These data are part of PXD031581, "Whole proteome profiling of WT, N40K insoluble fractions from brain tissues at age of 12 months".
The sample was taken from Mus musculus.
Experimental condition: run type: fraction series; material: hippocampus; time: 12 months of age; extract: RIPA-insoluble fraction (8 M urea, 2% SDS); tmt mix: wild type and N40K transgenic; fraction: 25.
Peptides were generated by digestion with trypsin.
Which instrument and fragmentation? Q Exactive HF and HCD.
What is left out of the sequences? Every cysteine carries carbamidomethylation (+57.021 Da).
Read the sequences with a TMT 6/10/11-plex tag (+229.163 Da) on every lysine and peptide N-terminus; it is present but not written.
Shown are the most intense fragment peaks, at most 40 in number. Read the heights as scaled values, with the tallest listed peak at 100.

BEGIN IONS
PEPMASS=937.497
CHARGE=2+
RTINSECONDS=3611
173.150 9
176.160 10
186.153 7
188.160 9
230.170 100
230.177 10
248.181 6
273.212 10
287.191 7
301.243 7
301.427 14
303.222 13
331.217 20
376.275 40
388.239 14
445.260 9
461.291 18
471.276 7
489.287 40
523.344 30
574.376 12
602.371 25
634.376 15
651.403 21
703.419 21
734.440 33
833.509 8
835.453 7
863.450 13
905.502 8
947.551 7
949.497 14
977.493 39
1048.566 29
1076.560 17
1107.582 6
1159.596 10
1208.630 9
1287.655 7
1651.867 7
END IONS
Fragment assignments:
376.275	y1
523.344	y2
651.403	y3
331.217	b1
388.239	b2
489.287	b3
602.371	b4
703.419	b5
863.450	b6
977.493	b7
1076.560	b8
634.376	y3-NH3
734.440	y4-CH4SO
833.509	y5-CH4SO
947.551	y6-CH4SO
1107.582	y7-CH4SO
1208.630	y8-CH4SO
471.276	b3-H2O
1159.596	b9-CH4SO
1287.655	b10-CH4SO
303.222	a1
461.291	a3
574.376	a4
835.453	a6
949.497	a7
1048.566	a8
905.502	precursor-CH4SO^2
230.170	cleaved tag
Best hit: TGTLTCNVM(ox)QFK (99%)
Molecular formula: C75[13C]8H138N18[15N]2O24S2
Theoretical neutral mass: 1872.9843 Da
Share of listed intensity explained: 85%
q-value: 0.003
Protein match: Phospholipid-transporting ATPase IA (Atp8a1, P70704)
Protein positions: 411-422
Taxon: Mus musculus
Order not fixed by the main ion series: none